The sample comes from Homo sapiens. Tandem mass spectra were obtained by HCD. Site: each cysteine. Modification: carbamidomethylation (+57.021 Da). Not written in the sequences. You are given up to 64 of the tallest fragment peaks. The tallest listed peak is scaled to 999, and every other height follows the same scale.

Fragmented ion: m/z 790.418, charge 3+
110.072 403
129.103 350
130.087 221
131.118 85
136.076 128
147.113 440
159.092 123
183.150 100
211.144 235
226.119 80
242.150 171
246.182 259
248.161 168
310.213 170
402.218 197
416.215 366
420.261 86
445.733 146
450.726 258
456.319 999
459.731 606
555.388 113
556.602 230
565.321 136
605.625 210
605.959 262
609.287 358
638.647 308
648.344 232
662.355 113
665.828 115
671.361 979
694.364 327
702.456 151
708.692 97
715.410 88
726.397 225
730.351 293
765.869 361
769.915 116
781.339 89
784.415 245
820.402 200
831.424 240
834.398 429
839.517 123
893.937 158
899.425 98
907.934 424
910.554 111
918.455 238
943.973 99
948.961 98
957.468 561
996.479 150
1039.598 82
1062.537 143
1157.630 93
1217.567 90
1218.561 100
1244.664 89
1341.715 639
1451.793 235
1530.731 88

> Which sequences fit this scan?
RAISHEHSPSDLEAHFVPLVK
Estimated confidence: very strong

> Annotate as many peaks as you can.
y1 +K	147.113
y2 +V	246.182
y4 +PL	456.319
y5 +V	555.388
y6 +F	702.456
y7 +H	839.517
y7 2+	420.261
y8 +A	910.554
y9 +E	1039.598
y13	1451.793
y13 2+	726.397
y14 2+ +S	769.915
b5	565.321
b6 +E	694.364
b7 +H	831.424
b7 2+	416.215
b8 +S	918.455
b8 2+	459.731
b11 +PSD	1217.567
b11 2+	609.287
b12 2+ +L	665.828
b13 2+ +E	730.351
b14 +A	1530.731
b14 2+	765.869
b15 2+ +H	834.398
b16 2+ +F	907.934
b17 2+ +V	957.468
b19 2+ +PL	1062.537
y1-H2O	129.103
y1-NH3	130.087
b8-H2O 2+	450.726
b16-NH3 2+	899.425
b17-NH3 2+	948.961
parent-H2O 3+	784.415
internal PL-CO	183.150
internal PL	211.144
internal VPL	310.213
imm H	110.072
b11 13C	1218.561

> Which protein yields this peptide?
Serine/threonine-protein phosphatase 2A 65 kDa regulatory subunit A alpha isoform (PPP2R1A, P30153), residues 113 to 133.

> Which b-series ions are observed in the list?
b5, b6, b7, b8, b11, b12, b13, b14, b15, b16, b17 and b19.

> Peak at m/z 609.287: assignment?
Assignment for m/z 609.287: b11 2+, i.e. the first 11 residues (RAISHEHSPSD), charge 2+.

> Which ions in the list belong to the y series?
y1, y2, y4, y5, y6, y7, y8, y9, y13 and y14.